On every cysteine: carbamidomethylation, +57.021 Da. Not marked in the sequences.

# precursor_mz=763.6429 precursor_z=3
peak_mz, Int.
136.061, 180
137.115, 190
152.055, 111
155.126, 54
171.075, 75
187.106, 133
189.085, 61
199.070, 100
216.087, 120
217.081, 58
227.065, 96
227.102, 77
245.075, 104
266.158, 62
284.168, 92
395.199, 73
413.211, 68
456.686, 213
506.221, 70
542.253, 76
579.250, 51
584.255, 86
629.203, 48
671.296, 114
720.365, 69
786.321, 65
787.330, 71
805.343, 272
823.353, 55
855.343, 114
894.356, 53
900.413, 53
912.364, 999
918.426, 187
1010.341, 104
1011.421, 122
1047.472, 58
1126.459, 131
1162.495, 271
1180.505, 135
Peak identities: y1-H2O+ (137.115), y1+ (155.126), a2+ (189.085), b2-H2O+ (199.070), b2+ (217.081), int. ED-H2O (227.065), int. PE (227.102), int. ED (245.075), y2-H2O+ (266.158), y2+ (284.168), y3-H2O+ (395.199), y3+ (413.211), y8-H3PO4++ (456.686), y9-H3PO4++ (506.221), y4+ (542.253), b5-H2O+ (579.250), int. PEIED (584.255), y5+ (671.296), y6+ (786.321), b7-H2O+ (805.343), b7+ (823.353), y7-H3PO4+ (855.343), y8-H3PO4+ (912.364), b8-H2O+ (918.426), y8+ (1010.341), b9-H2O+ (1047.472), y10-H3PO4+ (1126.459), b10-H2O+ (1162.495), b10+ (1180.505)
Leading candidate: ESEDK[+8.0142]PEIEDVGS[+79.9663]DEEEEK[+8.0142] (prob. 0.99)
Modified residues: a heavy SILAC label on K5, phosphorylation on S13 and a heavy SILAC label on K19
Elemental formula: C76[13C]12H138N17[15N]4O47P
Precursor mass error: -0.3 ppm
Share of listed intensity explained: 80%
Cleavages seen: 10 of 18
Source protein: Heat shock protein HSP 90-alpha (HSP90AA1, P07900)
Organism: Homo sapiens
Stretches of unproven order: E1-S2, E3-E7, I8-D10, G12-S13

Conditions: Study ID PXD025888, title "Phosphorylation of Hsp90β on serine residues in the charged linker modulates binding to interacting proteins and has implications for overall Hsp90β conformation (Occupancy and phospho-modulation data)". Origin (species): Homo sapiens. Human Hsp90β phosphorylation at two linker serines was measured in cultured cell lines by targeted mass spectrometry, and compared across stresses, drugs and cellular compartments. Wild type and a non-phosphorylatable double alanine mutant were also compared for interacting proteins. The peptides were measured on Orbitrap Fusion.